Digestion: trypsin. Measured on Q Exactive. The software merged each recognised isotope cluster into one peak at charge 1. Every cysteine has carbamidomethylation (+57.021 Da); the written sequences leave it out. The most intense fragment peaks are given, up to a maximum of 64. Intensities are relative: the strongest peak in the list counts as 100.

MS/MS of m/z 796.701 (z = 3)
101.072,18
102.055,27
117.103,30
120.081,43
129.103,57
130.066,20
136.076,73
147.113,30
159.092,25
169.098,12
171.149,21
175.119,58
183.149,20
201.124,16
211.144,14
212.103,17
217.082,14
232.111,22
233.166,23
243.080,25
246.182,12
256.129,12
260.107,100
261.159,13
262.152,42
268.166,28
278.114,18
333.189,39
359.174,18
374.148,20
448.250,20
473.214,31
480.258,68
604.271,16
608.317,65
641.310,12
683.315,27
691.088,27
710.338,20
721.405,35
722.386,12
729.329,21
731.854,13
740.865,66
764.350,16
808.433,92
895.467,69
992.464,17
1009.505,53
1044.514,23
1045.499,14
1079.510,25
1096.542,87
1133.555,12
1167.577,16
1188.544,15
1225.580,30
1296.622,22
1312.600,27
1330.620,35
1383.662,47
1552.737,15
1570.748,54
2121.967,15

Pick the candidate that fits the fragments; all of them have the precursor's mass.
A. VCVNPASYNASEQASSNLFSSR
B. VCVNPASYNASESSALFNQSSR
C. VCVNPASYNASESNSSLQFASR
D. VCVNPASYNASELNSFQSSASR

Choice C (VCVNPASYNASESNSSLQFASR). Matched b and y fragment ions: 10 for A, 11 for B, 16 for C and 11 for D.

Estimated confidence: 0.99
Peak assignments: 101.072 Imm-Q, 102.055 Imm-E, 120.081 Imm-F, 136.076 Imm-Y, 169.098 int PA, 175.119 y(1), 201.124 int SL, 212.103 int NP, 217.082 int SE, 232.111 a(2), 256.129 int PAS, 260.107 b(2), 262.152 y(2), 278.114 int YN, 333.189 y(3), 359.174 b(3), 374.148 int CVN, 473.214 b(4), 480.258 y(4), 604.271 int PASYNA, 608.317 y(5), 641.310 b(6), 710.338 b(7)-H2O, 721.405 y(6), 808.433 y(7), 895.467 y(8), 1009.505 y(9), 1079.510 y(10)-NH3, 1096.542 y(10), 1225.580 y(11), 1383.662 y(13)